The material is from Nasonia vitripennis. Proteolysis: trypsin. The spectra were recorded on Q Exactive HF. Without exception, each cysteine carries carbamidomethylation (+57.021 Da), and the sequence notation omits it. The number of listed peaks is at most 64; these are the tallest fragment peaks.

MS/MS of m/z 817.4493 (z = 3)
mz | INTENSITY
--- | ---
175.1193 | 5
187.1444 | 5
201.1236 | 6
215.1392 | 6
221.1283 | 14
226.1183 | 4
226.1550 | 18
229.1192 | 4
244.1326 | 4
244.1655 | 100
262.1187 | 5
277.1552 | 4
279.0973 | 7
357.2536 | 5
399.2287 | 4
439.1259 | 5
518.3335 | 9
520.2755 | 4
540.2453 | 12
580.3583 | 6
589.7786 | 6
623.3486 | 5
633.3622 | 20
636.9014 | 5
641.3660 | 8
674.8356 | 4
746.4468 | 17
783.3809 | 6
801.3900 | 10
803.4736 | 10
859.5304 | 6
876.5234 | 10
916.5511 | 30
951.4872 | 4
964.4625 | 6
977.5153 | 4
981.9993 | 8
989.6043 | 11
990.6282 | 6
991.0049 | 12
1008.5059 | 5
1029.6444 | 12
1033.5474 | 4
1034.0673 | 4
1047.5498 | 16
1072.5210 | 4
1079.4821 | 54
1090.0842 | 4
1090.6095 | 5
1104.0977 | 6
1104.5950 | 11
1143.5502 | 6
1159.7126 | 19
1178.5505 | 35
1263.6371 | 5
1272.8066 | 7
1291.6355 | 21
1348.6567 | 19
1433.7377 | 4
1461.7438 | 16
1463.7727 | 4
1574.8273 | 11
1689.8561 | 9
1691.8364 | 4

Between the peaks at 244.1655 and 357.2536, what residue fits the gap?
Observed 113.0881, residue mass 113.0841, matched to leucine or isoleucine (L/I).

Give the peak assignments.
244.1655 = y2+, 1079.4821 = b8+, 1178.5505 = b9+, 1291.6355 = b10+, 1348.6567 = b11+, 1159.7126 = y10+, 226.1550 = y2-H2O+, 1461.7438 = b12+, 1047.5498 = b17++, 991.0049 = b16++, 540.2453 = b8++, 1104.5950 = b18++ 13C, 1574.8273 = b13+, 989.6043 = y8+, 876.5234 = y7+, 801.3900 = b6+, 1689.8561 = b14+, 518.3335 = internal-KYLI, 641.3660 = b5+, 981.9993 = b16-H2O++, 279.0973 = internal-YD, 1272.8066 = y11+, 589.7786 = b9++, 783.3809 = b6-H2O+, 201.1236 = internal-LD-CO, 1104.0977 = b18++, 580.3583 = y10++, 964.4625 = b7+, 215.1392 = a2+, 623.3486 = b5-H2O+, 439.1259 = internal-CYD, 357.2536 = y3+, 636.9014 = y11++, 1263.6371 = a10+, 229.1192 = internal-LD, 520.2755 = internal-LDKY, 277.1552 = internal-YL, 1433.7377 = a12+, 674.8356 = b11++

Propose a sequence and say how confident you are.
ELREICYDVLGLLDKYLIPK
Match probability: 0.99

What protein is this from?
14-3-3 protein zeta (A0A7M7QM96), residues 91 to 110 (not unique: other genes encoding it, 2).

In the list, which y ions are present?
y2, y3, y7, y8, y10 and y11.

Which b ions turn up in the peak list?
b5, b6, b7, b8, b9, b10, b11, b12, b13, b14, b16, b17 and b18.

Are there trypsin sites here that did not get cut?
The chain stayed uncut after R3 and K15, which makes 2.